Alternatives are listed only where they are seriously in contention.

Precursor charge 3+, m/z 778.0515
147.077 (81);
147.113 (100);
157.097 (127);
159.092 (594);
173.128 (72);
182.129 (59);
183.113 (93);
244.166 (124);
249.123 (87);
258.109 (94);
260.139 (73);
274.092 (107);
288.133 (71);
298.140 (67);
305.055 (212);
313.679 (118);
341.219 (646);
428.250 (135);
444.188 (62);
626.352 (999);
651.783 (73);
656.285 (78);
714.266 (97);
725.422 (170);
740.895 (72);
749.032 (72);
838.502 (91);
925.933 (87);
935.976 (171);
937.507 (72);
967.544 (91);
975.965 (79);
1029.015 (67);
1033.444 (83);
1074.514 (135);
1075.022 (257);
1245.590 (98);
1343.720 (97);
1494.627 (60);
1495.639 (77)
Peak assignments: a2 = 147.077, y1 = 147.113, Imm-W = 159.092, y2 = 244.166, internal-TF = 249.123, b3-H2O = 258.109, internal-TW-CO = 260.139, internal-TW = 288.133, y6(2+) = 313.679, y3 = 341.219, y4 = 428.250, b4-H2O = 444.188, y6 = 626.352, y7 = 725.422, y14(2+) = 740.895, y8 = 838.502, y18(2+) = 935.976, y9 = 967.544, y19(2+) = 1029.015, y13 = 1343.720, b14 = 1494.627, b14 M+1 = 1495.639
Leading candidate: SSTWSMTAHGATFELVPTSPPK - 99%
Modifications: none
Formula: C104H158N26O33S
Precursor mass error: +5.2 ppm
Intensity explained: 69%
Bonds covered: 12 of 21
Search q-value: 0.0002
Protein match: Neogenin (Neo1, P97798)
Residues: 969-990

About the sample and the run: The sample under study is from Mus musculus. The study tests how amyloid pathology in the 5xFAD Alzheimer's disease mouse model changes the cerebrospinal fluid proteome, using an improved CSF collection method. CSF from 7-month-old 5xFAD mice and wild-type littermates (n = 5 each) was analysed by label-free LC-MS/MS with both data-dependent and data-independent acquisition. Conditions of this sample: material: cerebrospinal fluid. Enzyme: trypsin. Acquisition: HCD on Q Exactive HF.